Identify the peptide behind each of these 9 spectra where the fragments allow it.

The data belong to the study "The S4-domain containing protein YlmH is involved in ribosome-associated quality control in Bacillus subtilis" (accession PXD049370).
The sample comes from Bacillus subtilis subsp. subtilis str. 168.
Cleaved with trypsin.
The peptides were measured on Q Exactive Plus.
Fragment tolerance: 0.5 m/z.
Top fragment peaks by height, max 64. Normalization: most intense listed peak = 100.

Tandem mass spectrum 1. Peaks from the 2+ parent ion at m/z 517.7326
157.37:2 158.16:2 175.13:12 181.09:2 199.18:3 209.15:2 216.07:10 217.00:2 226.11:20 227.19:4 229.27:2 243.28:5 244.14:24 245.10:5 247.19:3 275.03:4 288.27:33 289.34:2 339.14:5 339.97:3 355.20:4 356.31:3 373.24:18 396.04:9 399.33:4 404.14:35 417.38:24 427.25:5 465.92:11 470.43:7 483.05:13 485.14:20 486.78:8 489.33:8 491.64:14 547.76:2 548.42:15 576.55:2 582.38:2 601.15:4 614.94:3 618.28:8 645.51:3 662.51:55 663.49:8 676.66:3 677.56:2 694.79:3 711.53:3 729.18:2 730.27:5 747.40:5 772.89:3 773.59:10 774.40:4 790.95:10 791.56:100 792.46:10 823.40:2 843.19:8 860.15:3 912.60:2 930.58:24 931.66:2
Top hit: N[Deamidated]QENMEIR
Posterior probability: 0.50
Next best: NQ[Deamidated]ENMEIR (prob. 0.50)
What each peak is for the first candidate: 158.16 [y1-NH3]; 175.13 [y1]; 216.07 [a2]; 226.11 [b2-H2O]; 244.14 [b2]; 288.27 [y2]; 355.20 [b3-H2O]; 373.24 [b3]; 399.33 [y3-H2O]; 417.38 [y3]; 548.42 [y4]; 601.15 [b5-NH3]; 618.28 [b5]; 662.51 [y5]; 663.49 [y5 M+1]; 729.18 [b6-H2O]; 730.27 [b6-NH3]; 747.40 [b6]; 791.56 [y6]; 792.46 [y6 M+1]

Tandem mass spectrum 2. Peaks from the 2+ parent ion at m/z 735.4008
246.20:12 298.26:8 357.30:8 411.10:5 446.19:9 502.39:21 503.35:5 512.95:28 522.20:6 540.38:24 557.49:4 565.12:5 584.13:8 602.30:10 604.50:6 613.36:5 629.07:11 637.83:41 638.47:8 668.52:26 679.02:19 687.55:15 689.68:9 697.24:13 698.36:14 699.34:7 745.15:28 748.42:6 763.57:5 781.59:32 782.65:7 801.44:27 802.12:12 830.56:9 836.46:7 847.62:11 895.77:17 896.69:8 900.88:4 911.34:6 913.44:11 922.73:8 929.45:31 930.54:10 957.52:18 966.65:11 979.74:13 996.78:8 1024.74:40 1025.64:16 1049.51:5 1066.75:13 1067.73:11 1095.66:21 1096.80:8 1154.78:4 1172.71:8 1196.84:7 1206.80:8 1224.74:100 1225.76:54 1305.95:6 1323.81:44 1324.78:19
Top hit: [Formyl]-LRLEQLNEAEVK
Posterior probability: 0.80
Next best: something else (prob. 0.20)
What each peak is: 246.20 [y2]; 298.26 [b2]; 357.30 [y3-H2O]; 512.95 [b8^2+]; 540.38 [b4]; 557.49 [y5-H2O]; 668.52 [b5]; 763.57 [b6-H2O]; 781.59 [b6]; 782.65 [b6 M+1]; 930.54 [y8]; 1024.74 [b8]; 1025.64 [b8 M+1]; 1095.66 [b9]; 1096.80 [b9 M+1]; 1154.78 [y10-H2O]; 1172.71 [y10]; 1206.80 [b10-H2O]; 1224.74 [b10]; 1225.76 [b10 M+1]; 1323.81 [b11]; 1324.78 [b11 M+1]

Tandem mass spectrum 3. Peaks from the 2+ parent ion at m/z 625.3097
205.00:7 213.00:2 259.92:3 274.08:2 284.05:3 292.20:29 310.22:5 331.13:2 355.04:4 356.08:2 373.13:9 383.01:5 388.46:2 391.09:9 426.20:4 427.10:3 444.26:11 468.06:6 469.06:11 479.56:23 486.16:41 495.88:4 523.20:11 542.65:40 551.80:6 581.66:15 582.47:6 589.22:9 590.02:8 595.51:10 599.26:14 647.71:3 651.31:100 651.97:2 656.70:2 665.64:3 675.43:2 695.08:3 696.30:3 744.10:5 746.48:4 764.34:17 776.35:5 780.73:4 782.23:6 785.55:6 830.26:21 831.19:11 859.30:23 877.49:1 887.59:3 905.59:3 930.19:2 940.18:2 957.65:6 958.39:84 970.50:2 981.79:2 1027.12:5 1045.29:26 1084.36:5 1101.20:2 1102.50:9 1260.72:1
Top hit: [Delta:H(2)C(2)]-QM[Oxidation]ALLPYVSGE
Posterior probability: 0.85
Next best: something else (prob. 0.15)
What each peak is: 205.00 [y2]; 284.05 [b2-H2O]; 292.20 [y3]; 355.04 [b3-H2O]; 373.13 [b3]; 391.09 [y4]; 468.06 [b4-H2O]; 469.06 [b4-NH3]; 486.16 [b4]; 599.26 [b5]; 651.31 [y6]; 696.30 [b6]; 764.34 [y7]; 859.30 [b7]; 958.39 [b8]; 1102.50 [b10]

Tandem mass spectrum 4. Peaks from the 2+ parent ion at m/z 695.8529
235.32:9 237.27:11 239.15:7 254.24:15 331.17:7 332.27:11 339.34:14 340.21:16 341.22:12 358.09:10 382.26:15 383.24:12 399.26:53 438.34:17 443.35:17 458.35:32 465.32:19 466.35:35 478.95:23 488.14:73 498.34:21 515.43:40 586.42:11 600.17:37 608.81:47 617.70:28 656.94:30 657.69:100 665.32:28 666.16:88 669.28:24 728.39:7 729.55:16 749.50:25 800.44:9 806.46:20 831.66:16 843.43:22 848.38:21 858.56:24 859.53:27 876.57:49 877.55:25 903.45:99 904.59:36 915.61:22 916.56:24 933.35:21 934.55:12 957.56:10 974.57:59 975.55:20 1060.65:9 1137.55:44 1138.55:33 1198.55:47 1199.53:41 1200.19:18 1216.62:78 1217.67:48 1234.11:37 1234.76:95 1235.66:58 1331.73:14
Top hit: RPYAPGPHGPGQ[Deamidated]R
Posterior probability: 0.95
What each peak is: 237.27 [b2-NH3]; 254.24 [b2]; 399.26 [b3-H2O]; 458.35 [y4]; 488.14 [b4 or y10^2+]; 498.34 [y5-NH3]; 515.43 [y5]; 608.81 [b12^2+]; 749.50 [y7]; 806.46 [y8]; 858.56 [b8-H2O]; 859.53 [b8-NH3]; 876.57 [b8]; 877.55 [b8 M+1]; 903.45 [y9]; 904.59 [y9 M+1]; 915.61 [b9-H2O]; 916.56 [b9-NH3]; 933.35 [b9]; 957.56 [y10-NH3]; 974.57 [y10]; 975.55 [y10 M+1]; 1137.55 [y11]; 1138.55 [y11 M+1]; 1198.55 [b12-H2O]; 1199.53 [b12-H2O M+1]; 1216.62 [b12]; 1217.67 [b12 M+1]; 1234.76 [y12]; 1235.66 [y12 M+1]

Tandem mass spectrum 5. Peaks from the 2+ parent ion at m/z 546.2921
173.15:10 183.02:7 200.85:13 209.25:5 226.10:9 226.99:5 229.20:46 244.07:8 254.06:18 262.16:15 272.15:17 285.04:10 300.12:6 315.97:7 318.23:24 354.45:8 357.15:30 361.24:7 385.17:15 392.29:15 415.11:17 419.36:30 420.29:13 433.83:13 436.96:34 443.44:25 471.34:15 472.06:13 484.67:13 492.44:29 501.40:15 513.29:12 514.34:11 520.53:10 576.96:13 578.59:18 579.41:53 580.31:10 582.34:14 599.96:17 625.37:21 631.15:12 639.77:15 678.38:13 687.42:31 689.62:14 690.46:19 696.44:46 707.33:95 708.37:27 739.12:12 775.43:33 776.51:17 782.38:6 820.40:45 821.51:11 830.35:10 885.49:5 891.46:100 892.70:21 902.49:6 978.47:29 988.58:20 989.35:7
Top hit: LSAIQSMVN[Deamidated]K
Posterior probability: 0.99
What each peak is: 173.15 [a2]; 183.02 [b2-H2O]; 244.07 [y2-H2O or a3]; 254.06 [b3-H2O]; 262.16 [y2]; 272.15 [b3]; 354.45 [y6^2+]; 357.15 [a4]; 361.24 [y3]; 385.17 [b4]; 513.29 [b5]; 579.41 [y5]; 580.31 [y5 M+1]; 582.34 [b6-H2O]; 707.33 [y6]; 708.37 [y6 M+1]; 820.40 [y7]; 821.51 [y7 M+1]; 830.35 [b8]; 891.46 [y8]; 978.47 [y9]

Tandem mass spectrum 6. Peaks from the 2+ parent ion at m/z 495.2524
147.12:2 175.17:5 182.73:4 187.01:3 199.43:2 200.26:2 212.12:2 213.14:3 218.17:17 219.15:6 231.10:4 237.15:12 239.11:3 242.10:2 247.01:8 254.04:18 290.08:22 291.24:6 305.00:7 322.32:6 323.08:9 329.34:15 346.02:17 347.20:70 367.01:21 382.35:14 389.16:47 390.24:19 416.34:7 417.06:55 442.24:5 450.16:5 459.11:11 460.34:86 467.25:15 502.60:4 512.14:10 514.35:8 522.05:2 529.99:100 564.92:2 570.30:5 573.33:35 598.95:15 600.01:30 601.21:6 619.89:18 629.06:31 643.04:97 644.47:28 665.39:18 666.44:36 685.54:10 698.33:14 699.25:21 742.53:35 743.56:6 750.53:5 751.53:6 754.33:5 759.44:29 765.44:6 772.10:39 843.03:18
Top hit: [Formyl]-MADAILEAK
Posterior probability: 0.90
What each peak is: 147.12 [y1]; 213.14 [b2-H2O]; 218.17 [y2]; 231.10 [b2]; 346.02 [b3]; 347.20 [y3]; 417.06 [b4]; 442.24 [y4-H2O]; 460.34 [y4]; 512.14 [b5-H2O]; 529.99 [b5]; 573.33 [y5]; 643.04 [b6]; 644.47 [y6]; 754.33 [b7-H2O]; 759.44 [y7]; 772.10 [b7]

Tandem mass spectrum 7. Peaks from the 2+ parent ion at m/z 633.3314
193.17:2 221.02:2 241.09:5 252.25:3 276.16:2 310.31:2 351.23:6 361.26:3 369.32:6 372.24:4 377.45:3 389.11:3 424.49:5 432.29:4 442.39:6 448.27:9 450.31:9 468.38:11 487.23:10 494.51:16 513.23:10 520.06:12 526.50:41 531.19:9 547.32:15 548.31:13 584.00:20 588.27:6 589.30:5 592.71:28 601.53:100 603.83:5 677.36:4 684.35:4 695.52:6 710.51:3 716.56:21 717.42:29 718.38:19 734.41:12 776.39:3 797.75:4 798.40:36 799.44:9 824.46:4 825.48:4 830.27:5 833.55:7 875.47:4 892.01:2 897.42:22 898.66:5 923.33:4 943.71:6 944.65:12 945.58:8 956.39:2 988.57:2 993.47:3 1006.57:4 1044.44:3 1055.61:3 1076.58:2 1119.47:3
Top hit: [Delta:H(2)C(2)]-VDKVNIM[Oxidation]NYK
Posterior probability: 0.60
Next best: something else (prob. 0.40)
What each peak is: 241.09 [b2]; 310.31 [y2]; 351.23 [b3-H2O]; 369.32 [b3]; 450.31 [b4-H2O]; 468.38 [b4]; 513.23 [y8^2+]; 677.36 [b6-H2O]; 684.35 [y5]; 695.52 [b6]; 798.40 [y6]; 799.44 [y6 M+1]; 824.46 [b7-H2O]; 897.42 [y7]; 956.39 [b8]; 1119.47 [b9]

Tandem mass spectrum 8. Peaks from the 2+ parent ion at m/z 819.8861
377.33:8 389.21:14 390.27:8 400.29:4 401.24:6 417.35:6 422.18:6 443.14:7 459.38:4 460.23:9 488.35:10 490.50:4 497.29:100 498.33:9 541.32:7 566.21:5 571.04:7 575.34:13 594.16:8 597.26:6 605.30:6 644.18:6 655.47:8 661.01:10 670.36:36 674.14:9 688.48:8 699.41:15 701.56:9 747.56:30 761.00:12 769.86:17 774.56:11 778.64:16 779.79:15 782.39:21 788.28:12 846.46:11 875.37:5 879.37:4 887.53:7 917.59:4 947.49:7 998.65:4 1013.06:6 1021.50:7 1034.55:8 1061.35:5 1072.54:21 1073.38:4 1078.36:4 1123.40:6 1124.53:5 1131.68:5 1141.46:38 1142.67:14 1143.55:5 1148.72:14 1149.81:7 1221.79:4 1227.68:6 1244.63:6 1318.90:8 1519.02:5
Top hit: LQ[Deamidated]TM[Oxidation]NSTVEQLSDR
Posterior probability: 0.40
Next best: LQTM[Oxidation]N[Deamidated]STVEQLSDR (prob. 0.40); something else (prob. 0.20)
What each peak is for the first candidate: 377.33 [y3]; 490.50 [y4]; 605.30 [b5]; 747.56 [y6]; 846.46 [y7]; 875.37 [b8-NH3]; 947.49 [y8]; 1021.50 [b9]; 1034.55 [y9]; 1148.72 [y10]; 1244.63 [b11-H2O]

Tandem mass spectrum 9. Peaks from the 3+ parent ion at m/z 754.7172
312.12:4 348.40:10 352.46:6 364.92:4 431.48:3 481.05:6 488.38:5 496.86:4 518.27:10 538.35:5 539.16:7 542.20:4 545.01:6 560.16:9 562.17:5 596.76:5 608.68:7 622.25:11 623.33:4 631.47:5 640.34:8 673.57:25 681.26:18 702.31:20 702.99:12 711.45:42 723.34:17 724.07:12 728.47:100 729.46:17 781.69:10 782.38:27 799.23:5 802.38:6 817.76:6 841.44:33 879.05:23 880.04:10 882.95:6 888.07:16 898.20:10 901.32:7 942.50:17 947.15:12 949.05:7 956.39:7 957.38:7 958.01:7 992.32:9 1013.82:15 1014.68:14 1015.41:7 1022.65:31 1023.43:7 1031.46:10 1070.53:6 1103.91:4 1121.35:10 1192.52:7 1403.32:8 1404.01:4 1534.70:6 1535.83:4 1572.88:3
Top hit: M[Oxidation]GFEEATPIQ[Deamidated]AQTIPLGLSNK
Posterior probability: 0.98
What each peak is: 348.40 [y3]; 364.92 [y7^2+]; 481.05 [b4]; 518.27 [y5]; 596.76 [b11^2+]; 631.47 [y6]; 681.26 [b6]; 702.31 [b13-H2O^2+]; 711.45 [b13^2+]; 728.47 [y7]; 729.46 [y7 M+1]; 782.38 [b7 or y15-H2O^2+]; 841.44 [y8]; 901.32 [b17^2+]; 942.50 [y9]; 947.15 [y18-H2O^2+]; 949.05 [b18-H2O^2+]; 958.01 [b18^2+]; 992.32 [b9]; 1070.53 [y10]; 1121.35 [b10]; 1192.52 [b11]; 1534.70 [b14]; 1535.83 [b14 M+1]